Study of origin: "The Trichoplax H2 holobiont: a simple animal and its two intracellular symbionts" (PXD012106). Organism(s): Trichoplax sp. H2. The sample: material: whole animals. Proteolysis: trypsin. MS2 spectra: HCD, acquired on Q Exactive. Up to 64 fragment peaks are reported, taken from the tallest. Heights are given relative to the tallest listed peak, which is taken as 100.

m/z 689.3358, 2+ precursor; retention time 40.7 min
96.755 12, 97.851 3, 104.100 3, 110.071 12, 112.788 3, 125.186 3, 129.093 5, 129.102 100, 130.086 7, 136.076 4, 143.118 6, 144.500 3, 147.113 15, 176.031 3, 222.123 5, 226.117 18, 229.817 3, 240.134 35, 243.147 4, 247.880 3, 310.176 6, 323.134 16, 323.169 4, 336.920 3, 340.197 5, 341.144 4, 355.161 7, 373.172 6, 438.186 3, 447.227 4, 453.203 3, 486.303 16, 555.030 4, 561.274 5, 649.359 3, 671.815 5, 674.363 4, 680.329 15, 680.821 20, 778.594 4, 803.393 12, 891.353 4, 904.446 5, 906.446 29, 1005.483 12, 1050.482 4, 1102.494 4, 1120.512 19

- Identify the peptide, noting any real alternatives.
  - EKDTTELNHYK	0.99

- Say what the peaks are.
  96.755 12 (unknown), 97.851 3 (unknown), 104.100 3 (unknown), 110.071 12 (imm. H), 112.788 3 (unknown), 125.186 3 (unknown), 129.093 5 (unknown), 129.102 100 (y1-H2O), 130.086 7 (y1-NH3), 136.076 4 (imm. Y), 143.118 6 (unknown), 144.500 3 (unknown), 147.113 15 (y1), 176.031 3 (unknown), 222.123 5 (unknown), 226.117 18 (unknown), 229.817 3 (unknown), 240.134 35 (b2-H2O), 243.147 4 (unknown), 247.880 3 (unknown), 310.176 6 (y2), 323.134 16 (unknown), 323.169 4 (unknown), 336.920 3 (unknown), 340.197 5 (unknown), 341.144 4 (unknown), 355.161 7 (b3-H2O), 373.172 6 (b3), 438.186 3 (unknown), 447.227 4 (y3), 453.203 3 (unknown), 486.303 16 (unknown), 555.030 4 (unknown), 561.274 5 (y4), 649.359 3 (unknown), 671.815 5 (unknown), 674.363 4 (y5), 680.329 15 (parent-H2O²⁺), 680.821 20 (parent-NH3²⁺), 778.594 4 (unknown), 803.393 12 (y6), 891.353 4 (unknown), 904.446 5 (y7), 906.446 29 (unknown), 1005.483 12 (y8), 1050.482 4 (b9-H2O), 1102.494 4 (y9-H2O), 1120.512 19 (y9)